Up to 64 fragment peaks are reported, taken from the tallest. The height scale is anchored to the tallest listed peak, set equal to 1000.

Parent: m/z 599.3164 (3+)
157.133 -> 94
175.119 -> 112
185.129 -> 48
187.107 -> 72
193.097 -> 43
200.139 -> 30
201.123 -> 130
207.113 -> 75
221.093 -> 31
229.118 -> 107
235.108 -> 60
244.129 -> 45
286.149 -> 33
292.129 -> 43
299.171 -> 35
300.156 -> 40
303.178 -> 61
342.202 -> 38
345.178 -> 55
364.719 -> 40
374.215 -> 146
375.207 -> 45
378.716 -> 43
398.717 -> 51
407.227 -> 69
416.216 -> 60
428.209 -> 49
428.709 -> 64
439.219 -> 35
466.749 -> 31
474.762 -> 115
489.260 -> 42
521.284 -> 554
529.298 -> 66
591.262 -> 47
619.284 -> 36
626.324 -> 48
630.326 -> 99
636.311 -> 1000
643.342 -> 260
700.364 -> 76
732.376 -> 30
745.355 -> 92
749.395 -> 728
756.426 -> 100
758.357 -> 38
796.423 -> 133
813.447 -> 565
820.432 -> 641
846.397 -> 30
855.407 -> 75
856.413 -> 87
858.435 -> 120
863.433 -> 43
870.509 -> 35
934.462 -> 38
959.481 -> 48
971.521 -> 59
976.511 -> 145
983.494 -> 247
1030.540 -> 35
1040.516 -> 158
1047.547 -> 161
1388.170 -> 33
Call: TGK[Carboxymethyl]ALNLGYALDFAQR, 70%
Precursor neutral mass: 1794.927 Da
Fragment annotation:
mz,ion
636.31,y5
749.40,y6
820.43,y7
813.45,b8
521.28,y4
643.34,b6
983.49,y8
1047.55,b10
1040.52,y9
374.22,y3
976.51,b9
796.42,b8-NH3
201.12,internal LD-CO
175.12,y1
229.12,internal LD
756.43,b7
157.13,internal AL-CO
207.11,internal YA-CO
407.23,b8++
529.30,b5
303.18,y2
416.22,b4
235.11,internal YA
345.18,b3
398.72,b8-NH3++
959.48,b9-NH3
185.13,internal AL
244.13,internal GK[Carboxymethyl]
378.72,b7++
193.10,internal GY-CO
292.13,internal GYA
300.16,internal ALD
619.28,y5-NH3
299.17,internal ALN
286.15,y2-NH3
221.09,internal GY

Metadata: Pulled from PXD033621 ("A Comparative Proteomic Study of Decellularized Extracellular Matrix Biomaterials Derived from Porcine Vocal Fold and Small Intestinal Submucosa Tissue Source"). The sample originates from Sus scrofa. Sample conditions: material: small intestinal submucosa; treatment: decellularized (commercial). The digestion used trypsin. The mass spectrometer used for acquisition was Orbitrap Fusion.